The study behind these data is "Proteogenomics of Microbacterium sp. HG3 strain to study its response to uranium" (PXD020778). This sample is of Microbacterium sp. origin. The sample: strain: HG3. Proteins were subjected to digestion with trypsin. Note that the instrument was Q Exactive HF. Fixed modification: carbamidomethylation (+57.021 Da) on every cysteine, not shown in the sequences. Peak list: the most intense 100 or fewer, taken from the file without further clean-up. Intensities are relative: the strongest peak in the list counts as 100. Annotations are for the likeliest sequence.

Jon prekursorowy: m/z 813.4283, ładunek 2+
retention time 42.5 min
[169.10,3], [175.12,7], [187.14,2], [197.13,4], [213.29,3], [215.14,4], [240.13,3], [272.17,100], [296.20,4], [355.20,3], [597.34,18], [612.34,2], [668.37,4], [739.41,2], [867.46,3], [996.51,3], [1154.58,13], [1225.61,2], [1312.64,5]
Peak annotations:
272.17  y2
597.34  y5
1154.58  y11
175.12  y1
1312.64  y13
197.13  b2-H2O
668.37  y6
296.20  b3-H2O
215.14  b2
240.13  int. AAP
169.10  int. AP
996.51  y9
867.46  y8
739.41  y7
1225.61  y12
187.14  a2
612.34  b7-H2O
Candidates, best first:
* LTVSAGTEQAAPIDPR (very high)
Modified residues: none | Calculated mass: 1624.8420 Da | Error: -0.0 ppm | Share of listed intensity explained: 97% | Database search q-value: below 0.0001 | Measured neutral mass: 1624.842 Da | Order taken from the database: L1-T2, G6-T7, P12-D14